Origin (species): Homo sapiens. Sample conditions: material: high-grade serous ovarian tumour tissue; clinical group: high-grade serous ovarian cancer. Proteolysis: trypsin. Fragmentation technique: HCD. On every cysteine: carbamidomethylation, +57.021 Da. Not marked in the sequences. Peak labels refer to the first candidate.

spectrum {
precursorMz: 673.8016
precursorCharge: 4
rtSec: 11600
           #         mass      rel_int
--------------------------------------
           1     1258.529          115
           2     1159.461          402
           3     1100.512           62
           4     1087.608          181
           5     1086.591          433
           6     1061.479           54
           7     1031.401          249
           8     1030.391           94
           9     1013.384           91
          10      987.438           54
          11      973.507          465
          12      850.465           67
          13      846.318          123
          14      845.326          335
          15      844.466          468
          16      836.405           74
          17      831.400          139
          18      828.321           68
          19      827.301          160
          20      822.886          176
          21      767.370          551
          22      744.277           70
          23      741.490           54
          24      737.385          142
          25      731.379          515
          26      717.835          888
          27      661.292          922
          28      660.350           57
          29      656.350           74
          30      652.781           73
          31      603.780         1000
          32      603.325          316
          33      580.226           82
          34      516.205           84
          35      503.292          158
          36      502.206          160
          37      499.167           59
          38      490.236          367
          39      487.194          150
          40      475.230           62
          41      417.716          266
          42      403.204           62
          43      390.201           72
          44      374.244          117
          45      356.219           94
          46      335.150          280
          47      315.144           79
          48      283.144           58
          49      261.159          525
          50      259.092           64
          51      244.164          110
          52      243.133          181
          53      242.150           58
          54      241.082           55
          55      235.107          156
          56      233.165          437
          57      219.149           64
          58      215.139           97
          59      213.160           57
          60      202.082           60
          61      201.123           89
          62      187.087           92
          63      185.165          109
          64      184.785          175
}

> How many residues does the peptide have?
22 residues in total.

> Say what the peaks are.
335.150 is y2 +CR | 417.716 is y6²⁺ | 475.230 is y7²⁺ +D | 603.780 is y10²⁺ +GAE | 661.292 is y11²⁺ +D | 717.835 is y12²⁺ +L | 767.370 is y13²⁺ +V | 831.400 is y14²⁺ +Q | 487.194 is b4 | 744.277 is b6 +PC | 845.326 is b7 +T | 1031.401 is b8 +W | 516.205 is b8²⁺ | 1159.461 is b9 +Q | 1258.529 is b10 +V | 652.781 is y11-NH3²⁺ | 822.886 is y14-NH3²⁺ | 1013.384 is b8-H2O | 235.107 is a2 | 185.165 is internal VL-CO | 213.160 is internal VL | 215.139 is internal TL | 315.144 is internal WQ

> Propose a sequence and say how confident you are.
DFSHPCTWQVLDGAEDTLRECR
How sure: 99%
Could also be: -

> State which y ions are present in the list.
y2, y6, y7, y10, y11, y12, y13 and y14.

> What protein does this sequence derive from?
Haloacid dehalogenase-like hydrolase domain-containing protein 3 (HDHD3, Q9BSH5), residues 104 to 125.

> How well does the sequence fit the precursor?
The mass error is -1.2 ppm, as the calculated m/z is 673.8024.

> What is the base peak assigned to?
The peak at m/z 603.780 comes from y10²⁺, that is, the last 10 residues (GAEDTLRECR), charge 2+.